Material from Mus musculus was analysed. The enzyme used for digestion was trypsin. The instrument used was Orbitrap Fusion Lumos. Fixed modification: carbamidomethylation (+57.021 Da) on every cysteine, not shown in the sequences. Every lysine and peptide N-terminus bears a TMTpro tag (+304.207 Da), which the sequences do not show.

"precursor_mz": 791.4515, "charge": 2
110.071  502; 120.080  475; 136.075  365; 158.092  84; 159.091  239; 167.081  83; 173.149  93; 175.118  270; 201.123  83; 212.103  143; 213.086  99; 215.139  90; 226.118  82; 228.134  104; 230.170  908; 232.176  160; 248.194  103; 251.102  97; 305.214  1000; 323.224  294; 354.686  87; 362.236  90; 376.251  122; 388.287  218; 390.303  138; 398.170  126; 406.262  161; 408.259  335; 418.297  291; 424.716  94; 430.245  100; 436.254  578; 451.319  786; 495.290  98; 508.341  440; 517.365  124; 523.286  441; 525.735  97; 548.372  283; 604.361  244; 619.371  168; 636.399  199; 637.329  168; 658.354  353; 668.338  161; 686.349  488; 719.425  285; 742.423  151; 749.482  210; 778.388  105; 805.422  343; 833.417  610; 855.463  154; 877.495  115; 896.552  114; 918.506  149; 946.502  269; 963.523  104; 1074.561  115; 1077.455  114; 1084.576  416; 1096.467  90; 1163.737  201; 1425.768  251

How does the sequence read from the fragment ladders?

Converting the precursor at m/z 791.4515 (2+) to neutral mass gives 1580.888 Da.

From a start of water plus a proton (19.018), the y ions read from the C-terminal end:
y1 451.319: +432.301 = K(+304.21)
y2 508.341: +57.022 = G
y3 636.399: +128.058 = Q
y4 749.482: +113.083 = L/I
y5 896.552: +147.070 = F
Last y -> MH+ (whole peptide): 685.34 = a gap of unknown composition

For the b series, read from the N-terminus and start from a proton (1.007):
b1 436.254: +435.247 = M with the terminal +304.21
b2 523.286: +87.032 = S
b3 686.349: +163.063 = Y
b4 833.417: +147.068 = F
b5 946.502: +113.085 = L/I
b6 1074.561: +128.059 = Q
Remaining mass between the last b ion and MH+ - H2O: 489.32 = tentatively G + K(+304.21), order unknown

The peptide assignment is MSYFLQGK, for which the calculated mass is 1580.888 Da. The masses do not tell L from I, so that choice is not read from the ladders.

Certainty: 99%
Matched peaks: imm F at 120.08, imm Y at 136.08, int(SY) at 251.10, tag ion at 305.21, int(SYF) at 398.17, a1 at 408.26, b1 at 436.25, y1 at 451.32, a2 at 495.29, y2 at 508.34, b2 at 523.29, y3-NH3 at 619.37, y3 at 636.40, a3 at 658.35, b3-H2O at 668.34, b3 at 686.35, y4 at 749.48, a4 at 805.42, b4 at 833.42, y5 at 896.55, a5 at 918.51, b5 at 946.50, b6 at 1074.56